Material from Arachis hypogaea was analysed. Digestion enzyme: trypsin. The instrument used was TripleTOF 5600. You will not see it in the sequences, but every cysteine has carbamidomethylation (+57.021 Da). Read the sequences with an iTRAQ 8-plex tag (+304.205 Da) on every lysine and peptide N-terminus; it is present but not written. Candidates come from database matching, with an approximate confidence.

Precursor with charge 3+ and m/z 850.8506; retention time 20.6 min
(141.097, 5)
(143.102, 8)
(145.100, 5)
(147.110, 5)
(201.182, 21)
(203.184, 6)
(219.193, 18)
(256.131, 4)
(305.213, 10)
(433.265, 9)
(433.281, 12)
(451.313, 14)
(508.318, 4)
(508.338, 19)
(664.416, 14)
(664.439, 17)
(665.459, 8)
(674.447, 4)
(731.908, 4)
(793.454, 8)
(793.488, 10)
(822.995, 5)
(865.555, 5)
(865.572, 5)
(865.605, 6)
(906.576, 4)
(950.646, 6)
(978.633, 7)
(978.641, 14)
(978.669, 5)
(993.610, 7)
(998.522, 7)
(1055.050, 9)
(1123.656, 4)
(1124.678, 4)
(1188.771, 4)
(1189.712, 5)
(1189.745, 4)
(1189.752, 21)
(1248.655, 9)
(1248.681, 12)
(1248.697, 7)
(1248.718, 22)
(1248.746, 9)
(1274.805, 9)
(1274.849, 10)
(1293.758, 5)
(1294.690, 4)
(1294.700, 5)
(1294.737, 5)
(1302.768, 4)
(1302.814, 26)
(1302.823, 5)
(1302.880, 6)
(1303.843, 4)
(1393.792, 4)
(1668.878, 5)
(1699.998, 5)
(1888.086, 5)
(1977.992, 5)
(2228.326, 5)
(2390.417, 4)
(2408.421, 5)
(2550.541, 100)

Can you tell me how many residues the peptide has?
It contains 16 residues.

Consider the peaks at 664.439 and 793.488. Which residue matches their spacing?
The gap equals 129.049 and corresponds to glutamate (E), which has a residue mass of 129.043.

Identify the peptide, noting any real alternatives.
1) QKLPNLPGTSIEGVGK (prob. 99%)

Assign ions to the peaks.
256.131: int. PGT; 305.213: whole tag; 433.265: b1; 433.281: b2++; 451.313: y1; 508.338: y2; 664.439: y4; 793.488: y5; 822.995: b10++; 865.572: b2; 950.646: a3; 978.669: b3; 1189.752: b5; 1248.718: y10; 1302.823: b6; 2550.541: precursor

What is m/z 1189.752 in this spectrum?
m/z 1189.752 is assigned as b5, that is, the first 5 residues (QKLPN), charge 1+.

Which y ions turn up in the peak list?
y1, y2, y4, y5 and y10.